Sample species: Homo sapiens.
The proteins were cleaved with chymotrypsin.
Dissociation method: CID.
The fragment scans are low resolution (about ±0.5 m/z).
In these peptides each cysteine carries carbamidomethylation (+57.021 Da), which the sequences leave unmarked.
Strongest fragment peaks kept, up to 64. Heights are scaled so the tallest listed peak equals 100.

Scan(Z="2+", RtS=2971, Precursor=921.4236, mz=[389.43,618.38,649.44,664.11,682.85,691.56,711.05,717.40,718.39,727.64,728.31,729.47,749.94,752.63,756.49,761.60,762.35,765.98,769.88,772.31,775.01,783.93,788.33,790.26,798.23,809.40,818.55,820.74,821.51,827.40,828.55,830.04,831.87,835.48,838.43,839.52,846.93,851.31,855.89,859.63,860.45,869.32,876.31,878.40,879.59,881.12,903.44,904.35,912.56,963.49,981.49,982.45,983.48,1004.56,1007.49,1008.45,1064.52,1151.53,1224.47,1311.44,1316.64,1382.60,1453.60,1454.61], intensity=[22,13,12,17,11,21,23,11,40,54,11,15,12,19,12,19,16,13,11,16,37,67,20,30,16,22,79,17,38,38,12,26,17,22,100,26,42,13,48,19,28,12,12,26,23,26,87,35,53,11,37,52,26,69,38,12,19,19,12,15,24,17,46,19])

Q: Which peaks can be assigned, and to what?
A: y4 389.43; y9 835.48; y10 963.49; y12 1224.47; y15++ 821.51; b5 618.38; b8 1007.49; b9 1064.52; b10 1151.53; b11 1311.44; b12 1382.60; b13 1453.60; b13++ 727.64; b14++ 783.93; b15++ 827.40; b16++ 855.89; a7 851.31; prec-H2O++ 912.56; b8 isotope 1008.45; b13 isotope 1454.61

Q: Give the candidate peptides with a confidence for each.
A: SICTRTCQGSCAALSGL
P(correct): 0.99

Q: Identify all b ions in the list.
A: b5, b8, b9, b10, b11, b12, b13, b14, b15 and b16.

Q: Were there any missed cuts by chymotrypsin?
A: No cut occurred after L14, so the count is 1.

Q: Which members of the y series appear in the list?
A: y4, y9, y10, y12 and y15.

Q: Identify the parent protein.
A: IgGFc-binding protein (FCGBP, Q9Y6R7), residues 5128 to 5144.